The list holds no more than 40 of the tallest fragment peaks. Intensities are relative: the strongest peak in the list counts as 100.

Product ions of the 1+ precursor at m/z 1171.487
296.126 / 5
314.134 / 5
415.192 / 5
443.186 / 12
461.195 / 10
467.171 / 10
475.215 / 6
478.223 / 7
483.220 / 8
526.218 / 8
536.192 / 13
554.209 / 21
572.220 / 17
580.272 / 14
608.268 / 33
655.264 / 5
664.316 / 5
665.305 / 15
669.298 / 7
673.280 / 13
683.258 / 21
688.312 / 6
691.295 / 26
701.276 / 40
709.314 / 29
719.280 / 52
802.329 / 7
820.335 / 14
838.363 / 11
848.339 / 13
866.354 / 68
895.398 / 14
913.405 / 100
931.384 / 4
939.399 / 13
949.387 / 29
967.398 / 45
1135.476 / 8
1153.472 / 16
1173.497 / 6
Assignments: 913.405 (y7), 572.220 (b5), 719.280 (b6), 866.354 (b7), 967.398 (b8), 669.298 (y5-H2O), 895.398 (y7-H2O), 467.171 (b4-H2O), 554.209 (b5-H2O), 701.276 (b6-H2O), 848.339 (b7-H2O), 949.387 (b8-H2O), 691.295 (a6), 838.363 (a7), 939.399 (a8), 1153.472 (precursor-H2O), 296.126 (internal-PES-H2O), 314.134 (internal-PES), 461.195 (internal-PESF), 483.220 (internal-SFFT), 608.268 (internal-PESFF), 709.314 (internal-PESFFT)
Top hit: EEPESFFTW (99%)
Modified residues: none | Molecular formula: C56H70N10O18 | Theoretical neutral mass: 1170.4870 Da | Bonds covered: 5 of 8 | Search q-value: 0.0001 | Order taken from the database: P3-S5

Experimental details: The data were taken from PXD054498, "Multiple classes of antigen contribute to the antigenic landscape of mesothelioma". Source species: Homo sapiens. Digestion: none; peptides measured without protease treatment. Tandem mass spectra were obtained on Bruker Daltonics timsTOF series.